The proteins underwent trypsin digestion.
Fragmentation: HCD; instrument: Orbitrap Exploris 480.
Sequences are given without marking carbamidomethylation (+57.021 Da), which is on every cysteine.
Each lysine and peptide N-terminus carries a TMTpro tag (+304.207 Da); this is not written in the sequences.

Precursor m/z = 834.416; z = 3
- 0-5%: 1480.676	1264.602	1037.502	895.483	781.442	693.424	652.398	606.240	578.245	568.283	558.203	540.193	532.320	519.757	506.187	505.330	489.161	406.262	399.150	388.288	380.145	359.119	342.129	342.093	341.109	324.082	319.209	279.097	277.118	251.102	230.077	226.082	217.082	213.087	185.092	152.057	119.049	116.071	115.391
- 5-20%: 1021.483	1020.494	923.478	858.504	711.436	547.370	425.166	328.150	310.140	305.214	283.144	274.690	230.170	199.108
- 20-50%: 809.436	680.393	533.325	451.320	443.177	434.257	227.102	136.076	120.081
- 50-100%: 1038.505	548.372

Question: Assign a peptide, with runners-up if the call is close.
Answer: EVFENDPETDYFYPK 99%

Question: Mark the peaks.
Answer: y2 548.372; b6 1038.505; imm(Y) 136.076; b2 533.325; y1 451.320; int DPET 443.177; b3 680.393; int PE 227.102; b4 809.436; b1 434.257; imm(F) 120.081; y3 711.436; y2^2 274.690; b5 923.478; int PE-CO 199.108; int PET-H2O 310.140; b6-NH3 1021.483; whole tag 305.214; int PET 328.150; b6-H2O 1020.494; y4 858.504; b10 1480.676; a2 505.330; int DY-CO 251.102; a3 652.398; int TD 217.082; int DP 213.087; int DPE 342.129; b8 1264.602; a4 781.442; int ND 230.077; int PETDY 606.240; a1 406.262; int DY 279.097; int TDY 380.145; int FE 277.118; y3-H2O 693.424; int DP-CO 185.092; a5 895.483; int END 359.119; int FEND 506.187; int END-H2O 341.109

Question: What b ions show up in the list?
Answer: b1, b2, b3, b4, b5, b6, b8 and b10.

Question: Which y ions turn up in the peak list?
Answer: y1, y2, y3 and y4.